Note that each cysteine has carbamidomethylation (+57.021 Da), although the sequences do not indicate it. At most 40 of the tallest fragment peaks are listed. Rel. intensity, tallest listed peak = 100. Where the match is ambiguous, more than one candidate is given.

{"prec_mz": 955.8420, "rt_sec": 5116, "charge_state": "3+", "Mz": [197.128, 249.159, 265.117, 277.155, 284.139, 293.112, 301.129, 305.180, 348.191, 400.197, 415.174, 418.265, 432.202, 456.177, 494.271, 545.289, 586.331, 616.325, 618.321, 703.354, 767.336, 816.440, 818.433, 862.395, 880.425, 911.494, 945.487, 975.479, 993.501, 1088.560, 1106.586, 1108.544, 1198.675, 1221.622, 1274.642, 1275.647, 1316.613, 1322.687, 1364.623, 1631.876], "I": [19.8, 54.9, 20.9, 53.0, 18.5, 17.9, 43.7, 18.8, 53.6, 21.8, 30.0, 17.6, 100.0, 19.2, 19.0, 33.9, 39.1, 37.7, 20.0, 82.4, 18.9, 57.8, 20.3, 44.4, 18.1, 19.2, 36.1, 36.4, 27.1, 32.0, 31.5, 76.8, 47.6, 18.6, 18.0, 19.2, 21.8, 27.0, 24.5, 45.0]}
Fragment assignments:
432.202: y3 +PCR
545.289: y4 +I
616.325: y5 +A
703.354: y6 +S
816.440: y7 +L
945.487: y8 +E
1108.544: y9 +Y
1221.622: y10 +I
1322.687: y11 +T
1631.876: y14 +PVI
277.155: b2 +YL
348.191: b3 +A
415.174: y3-NH3
249.159: a2
197.128: int(PV)
265.117: int(YE-CO)
293.112: int(YE)
Proposed sequence: YLAVSETVQDKPVITIYELSAIPCR 0.99
Mods: only the fixed ones; Elemental formula: C129H209N31O40S; Precursor mass error: +1.7 ppm; Intensity explained: 56%; Neutral mass: 2864.504 Da; Order taken from the database: Y1-L2, V4-K11, P12-I14, P23-R25

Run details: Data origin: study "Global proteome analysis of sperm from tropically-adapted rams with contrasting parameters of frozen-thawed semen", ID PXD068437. The sample derives from Ovis aries. Experimental condition: strain: hair sheep. The protein sample was treated with trypsin for digestion. Acquisition instrument: Q Exactive Plus.